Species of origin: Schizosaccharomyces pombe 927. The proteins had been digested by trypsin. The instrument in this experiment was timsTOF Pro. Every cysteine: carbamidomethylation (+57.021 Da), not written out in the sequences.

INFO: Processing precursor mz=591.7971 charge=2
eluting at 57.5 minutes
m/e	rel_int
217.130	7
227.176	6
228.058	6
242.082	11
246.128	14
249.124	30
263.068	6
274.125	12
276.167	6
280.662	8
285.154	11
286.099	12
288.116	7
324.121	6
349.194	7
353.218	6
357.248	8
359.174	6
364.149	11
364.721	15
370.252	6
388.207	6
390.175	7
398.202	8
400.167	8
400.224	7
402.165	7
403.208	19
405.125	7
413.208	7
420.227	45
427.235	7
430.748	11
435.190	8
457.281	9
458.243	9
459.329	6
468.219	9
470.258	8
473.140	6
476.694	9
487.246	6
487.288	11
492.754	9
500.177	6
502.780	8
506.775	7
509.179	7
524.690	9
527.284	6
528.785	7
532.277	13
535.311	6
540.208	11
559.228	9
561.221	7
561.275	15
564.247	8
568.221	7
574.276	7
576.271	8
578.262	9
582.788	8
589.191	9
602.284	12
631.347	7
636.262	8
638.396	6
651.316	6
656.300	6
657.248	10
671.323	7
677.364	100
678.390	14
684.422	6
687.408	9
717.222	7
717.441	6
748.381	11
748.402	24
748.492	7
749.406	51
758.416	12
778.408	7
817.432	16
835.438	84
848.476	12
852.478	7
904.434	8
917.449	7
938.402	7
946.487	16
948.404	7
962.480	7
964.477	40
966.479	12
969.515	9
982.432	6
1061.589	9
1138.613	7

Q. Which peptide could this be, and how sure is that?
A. AFESASGICLK
Est. probability: 99%

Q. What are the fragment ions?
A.
mz,ion
677.364,y6
835.438,y8
420.227,y3
964.477,y9
748.402,y7
817.432,y8-H2O
364.149,int(FES)
435.190,b4
582.788,p-H2O^2
288.116,int(ESA)